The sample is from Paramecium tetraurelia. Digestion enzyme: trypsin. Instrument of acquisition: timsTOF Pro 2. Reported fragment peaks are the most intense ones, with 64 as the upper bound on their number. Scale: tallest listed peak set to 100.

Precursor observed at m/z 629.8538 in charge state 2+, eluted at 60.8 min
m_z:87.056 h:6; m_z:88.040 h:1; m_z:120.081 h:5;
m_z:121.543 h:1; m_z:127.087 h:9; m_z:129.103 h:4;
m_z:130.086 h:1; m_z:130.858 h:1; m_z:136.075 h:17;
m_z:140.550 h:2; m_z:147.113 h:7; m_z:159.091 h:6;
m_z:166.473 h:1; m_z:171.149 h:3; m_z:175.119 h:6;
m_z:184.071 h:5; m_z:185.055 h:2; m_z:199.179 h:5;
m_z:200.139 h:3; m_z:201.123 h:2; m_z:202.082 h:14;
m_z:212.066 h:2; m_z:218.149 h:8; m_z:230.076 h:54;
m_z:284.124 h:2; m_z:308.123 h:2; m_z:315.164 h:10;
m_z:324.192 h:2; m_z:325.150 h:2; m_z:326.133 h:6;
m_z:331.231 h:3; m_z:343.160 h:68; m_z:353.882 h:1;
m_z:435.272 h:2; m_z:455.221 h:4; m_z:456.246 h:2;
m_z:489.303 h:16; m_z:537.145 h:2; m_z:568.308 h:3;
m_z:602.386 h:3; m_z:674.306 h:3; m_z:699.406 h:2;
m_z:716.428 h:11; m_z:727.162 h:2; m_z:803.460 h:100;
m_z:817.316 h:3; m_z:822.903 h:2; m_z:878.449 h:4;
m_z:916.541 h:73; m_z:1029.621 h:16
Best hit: NDLISNLGTIAK [very high]
Mods: none
Monoisotopic mass: 1257.6929 Da
Mass error: +0.1 ppm
Intensity explained: 82%
Bond coverage: 9 of 11
Observed mass: 1257.693 Da
Stretches of unproven order: N1-D2, G8-T9
Explained peaks: a1 = 87.056, imm D = 88.040, y1-H2O = 129.103, y1-NH3 = 130.086, y1 = 147.113, y2-H2O = 200.139, y2-NH3 = 201.123, a2 = 202.082, b2-H2O = 212.066, y2 = 218.149, b2 = 230.076, a3 = 315.164, b3-H2O = 325.150, b3-NH3 = 326.133, y3 = 331.231, b3 = 343.160, b4 = 456.246, y5 = 489.303, y6 = 602.386, y7-NH3 = 699.406, y7 = 716.428, y8 = 803.460, y9 = 916.541, y10 = 1029.621